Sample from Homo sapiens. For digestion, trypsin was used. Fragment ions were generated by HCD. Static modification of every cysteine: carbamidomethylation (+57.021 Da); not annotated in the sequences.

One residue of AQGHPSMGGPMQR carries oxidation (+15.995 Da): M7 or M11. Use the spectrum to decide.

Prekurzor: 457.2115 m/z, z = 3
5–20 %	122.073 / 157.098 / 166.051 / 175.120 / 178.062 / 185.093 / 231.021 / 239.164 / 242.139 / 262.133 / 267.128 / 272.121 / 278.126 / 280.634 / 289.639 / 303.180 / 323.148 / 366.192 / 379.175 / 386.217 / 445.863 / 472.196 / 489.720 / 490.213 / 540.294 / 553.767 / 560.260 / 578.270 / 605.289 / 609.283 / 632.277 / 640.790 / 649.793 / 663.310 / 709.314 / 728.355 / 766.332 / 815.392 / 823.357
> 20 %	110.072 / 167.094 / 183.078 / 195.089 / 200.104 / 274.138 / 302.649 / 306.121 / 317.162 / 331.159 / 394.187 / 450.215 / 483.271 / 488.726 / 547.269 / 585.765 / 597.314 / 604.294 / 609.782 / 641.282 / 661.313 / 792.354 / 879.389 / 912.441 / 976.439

With the modification on M11 there is a fit to y4(2+) at 274.138, y4 at 547.269 and y6 at 661.313; with it on M7 there is not. The modification is placed on M11, which gives AQGHPSMGGPM[+15.9949]QR.

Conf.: 99%
Assignments: 110.07 -> Imm-H, 157.10 -> int(PS-CO), 167.09 -> int(GH-CO), 175.12 -> y1, 183.08 -> b2-NH3, 185.09 -> int(PS), 195.09 -> int(GH), 200.10 -> b2, 242.14 -> y4-CH4SO(2+), 274.14 -> y4(2+), 280.63 -> b6-H2O(2+), 289.64 -> b6(2+), 302.65 -> y5(2+), 303.18 -> y2, 323.15 -> int(QGH), 331.16 -> y6(2+), 366.19 -> a4, 379.18 -> int(GHPS), 386.22 -> y3-CH4SO, 394.19 -> b4, 450.22 -> y3, 483.27 -> y4-CH4SO, 488.73 -> y9(2+), 540.29 -> y5-CH4SO, 547.27 -> y4, 553.77 -> y11-CH4SO(2+), 560.26 -> b6-H2O, 578.27 -> b6, 585.77 -> y11(2+), 597.31 -> y6-CH4SO, 604.29 -> y5, 640.79 -> y12-H2O(2+), 641.28 -> y12-NH3(2+), 649.79 -> y12(2+), 661.31 -> y6, 709.31 -> b7, 728.36 -> y7-CH4SO, 766.33 -> b8, 792.35 -> y7, 815.39 -> y8-CH4SO, 823.36 -> b9, 879.39 -> y8, 912.44 -> y9-CH4SO, 976.44 -> y9